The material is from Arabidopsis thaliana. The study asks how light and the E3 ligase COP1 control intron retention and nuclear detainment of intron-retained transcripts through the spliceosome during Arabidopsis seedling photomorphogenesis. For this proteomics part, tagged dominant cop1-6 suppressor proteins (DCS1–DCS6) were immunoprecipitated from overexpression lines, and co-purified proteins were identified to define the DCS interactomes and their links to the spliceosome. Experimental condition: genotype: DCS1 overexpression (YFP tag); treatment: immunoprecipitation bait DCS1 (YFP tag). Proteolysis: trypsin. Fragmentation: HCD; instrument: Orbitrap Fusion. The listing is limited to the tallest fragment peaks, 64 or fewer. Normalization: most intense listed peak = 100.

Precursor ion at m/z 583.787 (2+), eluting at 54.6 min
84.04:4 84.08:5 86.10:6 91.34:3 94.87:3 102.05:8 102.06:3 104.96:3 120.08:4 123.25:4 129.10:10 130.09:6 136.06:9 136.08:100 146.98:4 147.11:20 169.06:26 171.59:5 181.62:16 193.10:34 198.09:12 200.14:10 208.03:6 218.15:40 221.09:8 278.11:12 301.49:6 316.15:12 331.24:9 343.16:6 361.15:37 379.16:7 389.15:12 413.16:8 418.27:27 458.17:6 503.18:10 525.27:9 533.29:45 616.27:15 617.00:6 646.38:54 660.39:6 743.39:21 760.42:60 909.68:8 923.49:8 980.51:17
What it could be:
1) EGGYNLDSIAK (99%)
Molecular formula: C50H79N13O19
Calculated monoisotopic mass: 1165.5615 Da
Bonds covered: 9 of 10
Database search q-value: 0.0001
Order not fixed by the main ion series: E1-G2
Peaks accounted for: 147.11 [y1] | 218.15 [y2] | 331.24 [y3] | 418.27 [y4] | 533.29 [y5] | 646.38 [y6] | 760.42 [y7] | 923.49 [y8] | 980.51 [y9] | 129.10 [y1-H2O] | 130.09 [y1-NH3] | 200.14 [y2-H2O] | 743.39 [y7-NH3] | 169.06 [b2-H2O] | 389.15 [b4-H2O] | 503.18 [b5-H2O] | 616.27 [b6-H2O] | 102.05 [a1] | 193.10 [GY-CO internal] | 221.09 [GY internal] | 278.11 [YN internal] | 316.15 [LDS internal] | 343.16 [NLD internal] | 84.04 [immonium E-H2O] | 84.08 [immonium K-NH3] | 86.10 [immonium L/I] | 136.08 [immonium Y]